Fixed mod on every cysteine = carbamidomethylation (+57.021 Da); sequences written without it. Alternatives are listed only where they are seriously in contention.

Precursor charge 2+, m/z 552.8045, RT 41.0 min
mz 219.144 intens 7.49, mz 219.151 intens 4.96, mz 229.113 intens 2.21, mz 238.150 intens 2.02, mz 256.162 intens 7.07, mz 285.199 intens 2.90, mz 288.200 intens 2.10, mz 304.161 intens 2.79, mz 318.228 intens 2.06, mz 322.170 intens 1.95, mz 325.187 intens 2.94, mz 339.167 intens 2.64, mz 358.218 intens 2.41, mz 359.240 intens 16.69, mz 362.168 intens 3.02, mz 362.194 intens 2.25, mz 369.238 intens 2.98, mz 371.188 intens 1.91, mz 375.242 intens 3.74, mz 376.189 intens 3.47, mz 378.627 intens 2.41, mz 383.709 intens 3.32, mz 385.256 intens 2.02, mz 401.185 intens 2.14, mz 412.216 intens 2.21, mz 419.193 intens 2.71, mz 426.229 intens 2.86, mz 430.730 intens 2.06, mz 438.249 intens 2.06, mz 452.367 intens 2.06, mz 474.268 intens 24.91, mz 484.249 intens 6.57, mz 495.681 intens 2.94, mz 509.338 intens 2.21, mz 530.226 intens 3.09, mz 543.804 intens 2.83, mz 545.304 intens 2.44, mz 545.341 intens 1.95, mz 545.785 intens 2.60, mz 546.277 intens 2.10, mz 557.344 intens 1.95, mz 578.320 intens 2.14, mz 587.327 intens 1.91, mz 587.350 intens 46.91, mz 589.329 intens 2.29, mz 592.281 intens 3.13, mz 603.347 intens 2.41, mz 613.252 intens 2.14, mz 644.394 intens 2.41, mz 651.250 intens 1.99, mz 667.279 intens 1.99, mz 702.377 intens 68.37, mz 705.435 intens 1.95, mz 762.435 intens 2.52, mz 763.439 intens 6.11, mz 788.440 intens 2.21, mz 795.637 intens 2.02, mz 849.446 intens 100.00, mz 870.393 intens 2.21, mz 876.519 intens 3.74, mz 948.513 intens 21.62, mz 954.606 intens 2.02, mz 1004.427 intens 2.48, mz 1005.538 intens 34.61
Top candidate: VGVFDIDLAR (confidence 0.99)
Mass error: -2.8 ppm
Cleavages seen: 7 of 9
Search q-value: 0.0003
Protein: MviM-like NAD-dependent oxidoreductase (CCNA_02094, A0A0H3CB32)
Species: Caulobacter vibrioides
Precursor neutral mass: 1103.594 Da
Assigned peaks:
359.24: y3
474.27: y4
587.35: y5
702.38: y6
849.45: y7
948.51: y8
1005.54: y9
256.16: b3
543.80: p-H2O²⁺
362.17: VFD internal
376.19: FDI internal
419.19: GVFD internal

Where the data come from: Organism of origin: Caulobacter vibrioides NA1000. Sample conditions: strain: NA1000; material: whole cells. Protein digestion was performed with trypsin. Spectrometer: timsTOF Pro.